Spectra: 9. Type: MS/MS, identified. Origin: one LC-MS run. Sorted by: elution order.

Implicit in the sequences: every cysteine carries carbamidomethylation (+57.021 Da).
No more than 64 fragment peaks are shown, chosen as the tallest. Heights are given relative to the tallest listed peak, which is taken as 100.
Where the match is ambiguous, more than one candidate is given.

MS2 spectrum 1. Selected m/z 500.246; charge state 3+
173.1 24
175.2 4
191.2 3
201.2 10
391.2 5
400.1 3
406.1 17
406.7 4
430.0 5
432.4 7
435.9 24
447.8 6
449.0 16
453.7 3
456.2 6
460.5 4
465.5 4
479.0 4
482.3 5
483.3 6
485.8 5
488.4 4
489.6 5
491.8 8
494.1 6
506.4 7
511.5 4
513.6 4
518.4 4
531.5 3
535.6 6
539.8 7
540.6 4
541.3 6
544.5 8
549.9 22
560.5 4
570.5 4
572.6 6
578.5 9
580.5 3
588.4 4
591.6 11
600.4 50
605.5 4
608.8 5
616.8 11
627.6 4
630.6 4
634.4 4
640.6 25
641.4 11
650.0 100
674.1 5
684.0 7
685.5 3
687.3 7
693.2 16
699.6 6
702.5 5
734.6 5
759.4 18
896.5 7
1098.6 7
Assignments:
y1	175.2
y5	588.4
y6	702.5
y7	759.4
y8	896.5
y8++	449.0
y9++	506.4
y10	1098.6
y10++	549.9
y11++	600.4
y12++	650.0
y13++	699.6
b2	201.2
b5	488.4
b10++	513.6
y11-H2O++	591.6
a2	173.1
Best candidate: TVVTSDHGNNLGER
ID confidence: very strong, 99%
Share of listed intensity explained: 49% | Bond coverage: 11 of 13

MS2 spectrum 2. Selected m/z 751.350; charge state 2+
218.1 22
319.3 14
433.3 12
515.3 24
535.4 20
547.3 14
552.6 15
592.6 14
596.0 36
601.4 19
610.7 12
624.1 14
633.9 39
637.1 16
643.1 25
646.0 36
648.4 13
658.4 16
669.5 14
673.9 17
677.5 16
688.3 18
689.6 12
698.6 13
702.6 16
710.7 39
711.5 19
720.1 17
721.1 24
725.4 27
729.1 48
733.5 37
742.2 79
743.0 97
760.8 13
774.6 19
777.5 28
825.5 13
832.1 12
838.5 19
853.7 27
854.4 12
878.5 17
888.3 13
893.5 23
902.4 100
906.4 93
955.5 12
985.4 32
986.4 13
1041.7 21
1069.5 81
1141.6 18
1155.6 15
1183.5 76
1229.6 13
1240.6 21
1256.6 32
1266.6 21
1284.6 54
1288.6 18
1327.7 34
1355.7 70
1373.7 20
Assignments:
y2	218.1
y3	319.3
y4	433.3
y6	725.4
y7	854.4
y8	955.5
y10	1141.6
y11	1288.6
b5	547.3
b6	648.4
b7	777.5
b8	906.4
b9	1069.5
b9++	535.4
b10	1183.5
b11	1284.6
b12	1355.7
b11-H2O	1266.6
precursor-H2O++	742.2
Best candidate: GRFGETEEYNTAK
ID confidence: very strong, 99%
Share of listed intensity explained: 38% | Bond coverage: 10 of 12

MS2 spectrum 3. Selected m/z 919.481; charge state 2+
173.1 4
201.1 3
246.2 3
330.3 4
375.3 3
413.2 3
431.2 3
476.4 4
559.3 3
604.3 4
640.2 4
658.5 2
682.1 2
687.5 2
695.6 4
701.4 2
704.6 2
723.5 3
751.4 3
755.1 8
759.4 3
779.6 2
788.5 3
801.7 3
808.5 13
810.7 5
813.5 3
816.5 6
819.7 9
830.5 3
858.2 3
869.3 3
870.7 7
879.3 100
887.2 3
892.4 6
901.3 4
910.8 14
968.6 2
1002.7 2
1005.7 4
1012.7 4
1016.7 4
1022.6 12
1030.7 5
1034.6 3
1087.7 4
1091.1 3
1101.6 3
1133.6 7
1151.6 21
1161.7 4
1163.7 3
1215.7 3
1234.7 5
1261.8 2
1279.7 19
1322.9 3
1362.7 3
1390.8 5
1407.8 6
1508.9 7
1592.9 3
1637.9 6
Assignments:
y2	246.2
y3	375.3
y4	476.4
y5	604.3
y6	751.4
y7	808.5
y9	1022.6
y10	1151.6
y11	1279.7
y12	1407.8
y12++	704.6
y13	1508.9
y13++	755.1
y14	1637.9
y14++	819.7
b2	201.1
b3	330.3
b4	431.2
b5	559.3
b6	687.5
b7	816.5
b9	1030.7
b10	1087.7
b11	1234.7
b12	1362.7
b14	1592.9
y10-H2O	1133.6
y11-H2O	1261.8
y12-NH3	1390.8
b4-H2O	413.2
b9-H2O	1012.7
a2	173.1
a7	788.5
precursor-H2O++	910.8
Best candidate: TVETQKETLGFQTEVK
ID confidence: very strong, 99%
Share of listed intensity explained: 51% | Bond coverage: 12 of 15

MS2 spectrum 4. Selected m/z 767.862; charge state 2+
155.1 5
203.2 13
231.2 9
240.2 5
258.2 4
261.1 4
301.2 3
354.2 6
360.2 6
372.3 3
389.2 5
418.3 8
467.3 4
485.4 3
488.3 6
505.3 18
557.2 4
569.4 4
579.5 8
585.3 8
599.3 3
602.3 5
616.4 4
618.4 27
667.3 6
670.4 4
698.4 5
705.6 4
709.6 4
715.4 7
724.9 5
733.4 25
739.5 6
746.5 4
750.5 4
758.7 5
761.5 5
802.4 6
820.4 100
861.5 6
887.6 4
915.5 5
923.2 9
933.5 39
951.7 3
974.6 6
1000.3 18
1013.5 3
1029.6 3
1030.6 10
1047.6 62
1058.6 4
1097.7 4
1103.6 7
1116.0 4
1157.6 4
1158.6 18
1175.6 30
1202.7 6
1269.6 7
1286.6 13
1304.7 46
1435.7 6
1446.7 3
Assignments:
y4	418.3
y5	505.3
y6	618.4
y7	733.4
y8	820.4
y9	933.5
y9++	467.3
y10	1047.6
y11	1175.6
y12	1304.7
y13	1435.7
b2	231.2
b3	360.2
b5	602.3
b9	1030.6
y9-H2O	915.5
y10-H2O	1029.6
y11-NH3	1158.6
y12-H2O	1286.6
b5-NH3	585.3
b6-NH3	698.4
b9-NH3	1013.5
a2	203.2
Best candidate: VMEQNLSDLSGGER
ID confidence: very strong, 99%
Share of listed intensity explained: 69% | Bond coverage: 10 of 13

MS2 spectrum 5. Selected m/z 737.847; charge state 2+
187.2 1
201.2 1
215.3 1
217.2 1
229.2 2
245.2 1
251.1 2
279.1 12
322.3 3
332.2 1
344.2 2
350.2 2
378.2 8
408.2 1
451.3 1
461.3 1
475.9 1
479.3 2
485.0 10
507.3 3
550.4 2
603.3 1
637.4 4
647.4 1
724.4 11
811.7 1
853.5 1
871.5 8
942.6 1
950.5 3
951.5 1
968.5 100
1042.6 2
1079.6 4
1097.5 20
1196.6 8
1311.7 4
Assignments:
y2	322.3
y3	451.3
y4	550.4
y5	637.4
y6	724.4
y7	871.5
y8	968.5
y8++	485.0
y9	1097.5
y10	1196.6
y11	1311.7
b2	279.1
b3	378.2
b4	507.3
y8-H2O	950.5
y9-H2O	1079.6
a2	251.1
a4	479.3
Best candidate: YDVEPFSSVEFR
ID confidence: very strong, 99%
Share of listed intensity explained: 89% | Bond coverage: 10 of 11

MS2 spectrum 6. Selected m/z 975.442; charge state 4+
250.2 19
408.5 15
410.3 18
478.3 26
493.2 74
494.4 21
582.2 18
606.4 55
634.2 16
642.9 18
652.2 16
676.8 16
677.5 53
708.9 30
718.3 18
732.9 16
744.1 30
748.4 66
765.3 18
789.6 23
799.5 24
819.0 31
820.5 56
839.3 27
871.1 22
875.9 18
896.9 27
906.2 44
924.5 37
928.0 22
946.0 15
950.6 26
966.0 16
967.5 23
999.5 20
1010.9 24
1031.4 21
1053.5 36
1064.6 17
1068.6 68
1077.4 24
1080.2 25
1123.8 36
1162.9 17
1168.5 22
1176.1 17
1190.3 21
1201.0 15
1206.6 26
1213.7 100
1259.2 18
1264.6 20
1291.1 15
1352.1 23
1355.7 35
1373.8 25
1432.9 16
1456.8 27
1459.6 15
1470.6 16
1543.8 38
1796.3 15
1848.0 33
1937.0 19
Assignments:
y4	493.2
y5	606.4
y6	677.5
y7	748.4
y8++	410.3
y10	1053.5
y13++	676.8
y18	1848.0
y18++	924.5
y20++	1010.9
y23++	1213.7
b6	765.3
b10	1077.4
b11	1190.3
b15++	819.0
b28++	1459.6
y12-NH3	1206.6
y19-H2O++	966.0
b14-NH3	1456.8
a2	250.2
y4 iso1	494.4
Best candidate: NYENDEGTPGLLAVYQDATGDAHDEGLAYAAAIGCTR
ID confidence: strong, 90%
Share of listed intensity explained: 41% | Bond coverage: 15 of 36

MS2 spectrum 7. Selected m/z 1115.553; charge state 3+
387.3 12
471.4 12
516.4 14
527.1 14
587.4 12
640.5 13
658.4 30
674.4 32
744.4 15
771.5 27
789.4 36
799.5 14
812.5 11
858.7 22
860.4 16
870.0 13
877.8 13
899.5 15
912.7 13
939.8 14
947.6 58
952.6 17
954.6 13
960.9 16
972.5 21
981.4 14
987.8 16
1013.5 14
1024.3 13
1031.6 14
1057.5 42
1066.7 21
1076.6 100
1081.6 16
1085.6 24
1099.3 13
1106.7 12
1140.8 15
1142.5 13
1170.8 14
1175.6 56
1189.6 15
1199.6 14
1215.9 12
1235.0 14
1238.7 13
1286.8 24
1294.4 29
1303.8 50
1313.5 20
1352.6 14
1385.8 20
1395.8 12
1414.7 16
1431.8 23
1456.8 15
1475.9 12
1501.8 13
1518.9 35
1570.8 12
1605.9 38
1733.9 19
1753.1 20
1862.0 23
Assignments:
y3	387.3
y4	516.4
y5	587.4
y6	674.4
y7	789.4
y8	860.4
y9	947.6
y10	1076.6
y11	1175.6
y12	1303.8
y13	1431.8
y14	1518.9
y15	1605.9
y16	1733.9
y18	1862.0
b5	471.4
b8	744.4
b10	972.5
b24++	1199.6
y13-NH3	1414.7
y14-NH3	1501.8
y16-H2O++	858.7
b11 or b22++	1085.6
Best candidate: AQSLASGELDIIDGLGAQSSQQVESADSAELVR
ID confidence: very strong, 99%
Share of listed intensity explained: 50% | Bond coverage: 18 of 32

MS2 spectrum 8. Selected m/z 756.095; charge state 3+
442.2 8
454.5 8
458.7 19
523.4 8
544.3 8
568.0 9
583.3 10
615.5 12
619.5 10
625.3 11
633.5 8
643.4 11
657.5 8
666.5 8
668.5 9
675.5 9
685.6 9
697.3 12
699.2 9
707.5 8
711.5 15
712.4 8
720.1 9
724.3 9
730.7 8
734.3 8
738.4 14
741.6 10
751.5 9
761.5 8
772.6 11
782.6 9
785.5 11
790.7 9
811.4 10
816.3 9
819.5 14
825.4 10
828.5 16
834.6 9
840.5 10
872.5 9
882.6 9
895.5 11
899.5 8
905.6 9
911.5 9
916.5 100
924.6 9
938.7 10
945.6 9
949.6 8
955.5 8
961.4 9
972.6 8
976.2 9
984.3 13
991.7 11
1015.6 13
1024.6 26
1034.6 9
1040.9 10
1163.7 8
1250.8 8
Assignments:
y5	615.5
y7	819.5
y8	916.5
y9	1015.6
y13++	720.1
b8	828.5
b10	1024.6
y8-NH3	899.5
Best candidate: LAGTLVCLPVLNVPGFLAQQR
ID confidence: strong, 90%
Share of listed intensity explained: 27% | Bond coverage: 6 of 20

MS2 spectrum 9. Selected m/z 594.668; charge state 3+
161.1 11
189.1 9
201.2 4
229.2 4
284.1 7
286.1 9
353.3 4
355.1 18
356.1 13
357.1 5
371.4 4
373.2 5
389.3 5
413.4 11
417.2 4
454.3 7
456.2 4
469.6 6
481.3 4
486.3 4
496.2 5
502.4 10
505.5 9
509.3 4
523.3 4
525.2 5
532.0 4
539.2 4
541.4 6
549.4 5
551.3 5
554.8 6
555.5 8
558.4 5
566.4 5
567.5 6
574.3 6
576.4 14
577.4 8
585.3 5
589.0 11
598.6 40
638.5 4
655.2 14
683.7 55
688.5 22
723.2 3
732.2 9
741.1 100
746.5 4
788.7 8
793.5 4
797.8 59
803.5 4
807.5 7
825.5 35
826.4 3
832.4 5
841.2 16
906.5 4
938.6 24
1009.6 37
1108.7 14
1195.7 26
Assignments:
y3	389.3
y4	502.4
y5	688.5
y6	825.5
y6++	413.4
y7	938.6
y8	1009.6
y8++	505.5
y9	1108.7
y9++	554.8
y10	1195.7
y10++	598.6
y11++	655.2
y12++	683.7
y13++	741.1
y14++	797.8
y15++	841.2
b2	189.1
b4	417.2
y6-H2O	807.5
b3-H2O	284.1
a2	161.1
precursor-H2O+++	589.0
y6 iso1	826.4
Best candidate: TSLDGLSVALHWLITR
ID confidence: very strong, 99%
Share of listed intensity explained: 69% | Bond coverage: 13 of 15

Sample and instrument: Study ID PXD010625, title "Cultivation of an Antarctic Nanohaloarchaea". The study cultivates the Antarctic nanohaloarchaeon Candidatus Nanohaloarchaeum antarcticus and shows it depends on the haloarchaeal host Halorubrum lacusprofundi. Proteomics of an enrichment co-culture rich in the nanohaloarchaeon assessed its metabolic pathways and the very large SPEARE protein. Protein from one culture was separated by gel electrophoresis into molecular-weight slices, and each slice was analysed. Experimental condition: run type: fraction series; organism: Candidatus Nanohaloarchaeum antarcticus with Halorubrum lacusprofundi (enrichment co-culture); material: cells (whole cell protein extract); extract: SDS-PAGE gel slice, in-gel trypsin digest; fraction: gel slice 52-95 kDa. Protease for the digest: trypsin. Note that the instrument was Orbitrap Fusion Lumos. Fragment masses are of low resolution, good to about 0.5 m/z.